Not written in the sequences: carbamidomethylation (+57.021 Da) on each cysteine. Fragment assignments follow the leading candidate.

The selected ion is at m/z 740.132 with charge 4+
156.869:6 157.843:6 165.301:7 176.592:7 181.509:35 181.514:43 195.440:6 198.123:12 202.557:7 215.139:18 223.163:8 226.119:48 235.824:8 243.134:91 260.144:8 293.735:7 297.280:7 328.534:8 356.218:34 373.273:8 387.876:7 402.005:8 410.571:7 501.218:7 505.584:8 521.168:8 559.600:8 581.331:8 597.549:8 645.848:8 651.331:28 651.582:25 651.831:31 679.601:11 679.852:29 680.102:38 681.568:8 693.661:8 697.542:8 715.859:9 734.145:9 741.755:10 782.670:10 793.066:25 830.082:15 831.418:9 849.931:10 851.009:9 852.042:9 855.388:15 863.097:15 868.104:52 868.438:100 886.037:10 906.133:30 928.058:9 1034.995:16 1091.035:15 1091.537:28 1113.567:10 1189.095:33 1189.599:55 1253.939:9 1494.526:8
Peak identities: 868.44: y(23)+++ M+1; 243.13: b(2); 1189.60: y(21)++ M+1; 868.10: y(23)+++; 680.10: y(24)++++ M+2; 356.22: b(3); 1189.10: y(21)++; 651.83: y(23)++++ M+2; 679.85: y(24)++++ M+1; 1091.54: y(19)++ M+1; 651.33: y(23)++++; 651.58: y(23)++++ M+1; 793.07: y(21)+++; 215.14: a(2); 1091.04: y(19)++; 679.60: y(24)++++; 581.33: b(5)
Candidate sequences:
* LELPQPVLDIDEMEALKNIDHPGGWK 60%
Measured neutral mass: 2956.499 Da

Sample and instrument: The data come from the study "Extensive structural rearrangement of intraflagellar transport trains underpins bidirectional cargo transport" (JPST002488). Sample source (organism): Chlamydomonas reinhardtii. The study determines the structure of retrograde intraflagellar transport trains in Chlamydomonas cilia using cryo-electron tomography and in situ cross-linking mass spectrometry. Cilia from a temperature-sensitive dynein-2 mutant, shifted to the restrictive temperature to enrich retrograde trains, were cross-linked with DSSO during deciliation. Size-exclusion fractions of the digest were analysed by LC-MS in two independent preparations. Recorded for this sample: strain: CC-4422 (dhc1b-3, mt+); genotype: dhc1b-3 temperature-sensitive dynein-2 heavy chain mutant; material: cilia; treatment: 34 °C for 10 hours, in situ DSSO cross-linking; medium: Tris-acetate-phosphate (TAP); extract: DSSO cross-linked peptides, size exclusion chromatography fraction; fraction: SEC A4. The digesting enzyme was trypsin. Recorded on Orbitrap Eclipse.